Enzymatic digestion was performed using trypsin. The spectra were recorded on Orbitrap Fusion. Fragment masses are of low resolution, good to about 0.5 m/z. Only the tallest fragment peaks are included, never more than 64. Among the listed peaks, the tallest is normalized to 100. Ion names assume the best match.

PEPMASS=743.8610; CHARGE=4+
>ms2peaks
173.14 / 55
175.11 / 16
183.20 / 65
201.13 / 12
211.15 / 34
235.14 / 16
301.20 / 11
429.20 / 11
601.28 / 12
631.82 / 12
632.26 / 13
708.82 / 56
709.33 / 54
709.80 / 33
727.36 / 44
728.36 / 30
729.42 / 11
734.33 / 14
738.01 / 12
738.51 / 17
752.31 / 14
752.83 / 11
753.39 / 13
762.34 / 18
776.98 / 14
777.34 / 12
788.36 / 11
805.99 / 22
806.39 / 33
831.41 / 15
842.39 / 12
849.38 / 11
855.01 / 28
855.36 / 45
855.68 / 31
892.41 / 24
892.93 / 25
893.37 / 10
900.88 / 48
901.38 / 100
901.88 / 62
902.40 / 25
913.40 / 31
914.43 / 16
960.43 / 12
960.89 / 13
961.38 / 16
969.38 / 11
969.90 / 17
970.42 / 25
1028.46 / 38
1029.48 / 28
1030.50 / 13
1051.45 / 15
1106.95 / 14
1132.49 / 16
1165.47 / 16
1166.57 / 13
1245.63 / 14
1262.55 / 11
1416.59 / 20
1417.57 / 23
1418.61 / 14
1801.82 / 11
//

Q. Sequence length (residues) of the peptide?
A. The peptide has 26 residues.

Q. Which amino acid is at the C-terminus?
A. R (arginine).

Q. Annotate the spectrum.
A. 175.11 -> y1 | 727.36 -> y5 | 842.39 -> y6 | 913.40 -> y7 | 1028.46 -> y8 | 1165.47 -> y9 | 1262.55 -> y10 | 631.82 -> y10(2+) | 1416.59 -> y12 | 708.82 -> y12(2+) | 752.31 -> y13(2+) | 788.36 -> y14(2+) | 901.38 -> y16(2+) | 601.28 -> y16(3+) | 969.90 -> y17(2+) | 1051.45 -> y18(2+) | 776.98 -> y20(3+) | 805.99 -> y21(3+) | 855.01 -> y22(3+) | 201.13 -> b2 | 855.68 -> b16(2+) | 960.43 -> y17-H2O(2+) | 173.14 -> a2 | 914.43 -> y7 iso1 | 1029.48 -> y8 iso1 | 1166.57 -> y9 iso1

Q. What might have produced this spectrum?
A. SLPLFSVQYHPEASPGPHDADYLFER [0.99]